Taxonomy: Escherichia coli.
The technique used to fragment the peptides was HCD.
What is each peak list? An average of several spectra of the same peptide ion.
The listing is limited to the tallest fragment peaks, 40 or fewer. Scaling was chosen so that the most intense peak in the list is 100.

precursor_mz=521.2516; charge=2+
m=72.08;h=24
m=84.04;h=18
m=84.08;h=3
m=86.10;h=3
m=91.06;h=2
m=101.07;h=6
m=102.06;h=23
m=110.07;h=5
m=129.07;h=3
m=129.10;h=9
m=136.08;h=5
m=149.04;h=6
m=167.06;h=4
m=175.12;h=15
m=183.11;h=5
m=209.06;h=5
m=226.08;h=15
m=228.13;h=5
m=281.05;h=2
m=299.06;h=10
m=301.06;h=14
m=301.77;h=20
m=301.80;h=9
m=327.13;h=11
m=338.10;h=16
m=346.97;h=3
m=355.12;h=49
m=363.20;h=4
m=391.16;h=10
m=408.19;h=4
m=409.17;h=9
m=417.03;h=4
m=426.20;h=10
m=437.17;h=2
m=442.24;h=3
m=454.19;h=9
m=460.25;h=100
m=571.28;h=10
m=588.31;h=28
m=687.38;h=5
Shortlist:
1) Q[Gln->pyro-Glu]NEVQPSTR (secure, 99%)
Elemental formula: C42H68N14O17
Theoretical neutral mass: 1040.4887 Da
Explained intensity: 73%
Backbone bonds with an ion: 6 of 8
Source protein: Tryptophan biosynthesis protein TrpCF (trpC, P00909)
Species: Escherichia coli
Residues the ladder does not order: Q1-N2, S7-T8
Labelled peaks: immonium V = 72.08, a1+ = 84.04, immonium Q = 101.07, immonium E = 102.06, y1+ = 175.12, b2-NH3+ = 209.06, b2+ = 226.08, int VQ = 228.13, a3+ = 327.13, b3-NH3+ = 338.10, b3+ = 355.12, y3+ = 363.20, a4+ = 426.20, b4-NH3+ = 437.17, y4-H2O+ = 442.24, b4+ = 454.19, y4+ = 460.25, y5-NH3+ = 571.28, y5+ = 588.31, y6+ = 687.38